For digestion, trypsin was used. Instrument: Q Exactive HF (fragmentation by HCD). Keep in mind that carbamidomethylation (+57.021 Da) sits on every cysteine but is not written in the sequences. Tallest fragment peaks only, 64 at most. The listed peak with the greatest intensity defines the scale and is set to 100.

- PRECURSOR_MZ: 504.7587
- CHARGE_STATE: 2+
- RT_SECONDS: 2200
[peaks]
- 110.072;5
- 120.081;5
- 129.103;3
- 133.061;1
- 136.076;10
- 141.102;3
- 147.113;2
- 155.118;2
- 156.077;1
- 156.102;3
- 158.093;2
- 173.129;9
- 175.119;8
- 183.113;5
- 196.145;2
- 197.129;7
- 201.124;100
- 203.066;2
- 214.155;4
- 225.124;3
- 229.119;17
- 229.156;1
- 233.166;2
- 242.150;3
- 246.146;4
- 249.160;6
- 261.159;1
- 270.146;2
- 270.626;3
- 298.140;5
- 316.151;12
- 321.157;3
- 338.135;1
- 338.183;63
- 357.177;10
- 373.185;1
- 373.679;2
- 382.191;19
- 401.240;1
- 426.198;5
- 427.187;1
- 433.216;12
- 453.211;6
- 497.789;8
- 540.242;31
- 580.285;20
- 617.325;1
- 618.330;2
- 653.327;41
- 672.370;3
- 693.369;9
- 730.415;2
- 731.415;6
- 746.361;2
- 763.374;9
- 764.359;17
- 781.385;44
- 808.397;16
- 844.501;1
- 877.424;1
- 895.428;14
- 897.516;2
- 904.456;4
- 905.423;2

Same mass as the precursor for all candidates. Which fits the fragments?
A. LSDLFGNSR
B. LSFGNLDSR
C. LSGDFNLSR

A = LSDLFGNSR.

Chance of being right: 0.99
Assignments:
  175.119 y1
  433.216 y4
  580.285 y5
  693.369 y6
  808.397 y7
  895.428 y8
  201.124 b2
  316.151 b3
  158.093 y1-NH3
  338.183 y6-H2O^2
  877.424 y8-H2O
  183.113 b2-H2O
  298.140 b3-H2O
  173.129 a2
  203.066 int. SD
  229.119 int. DL
  233.166 int. LF-CO
  261.159 int. LF
  120.081 F immonium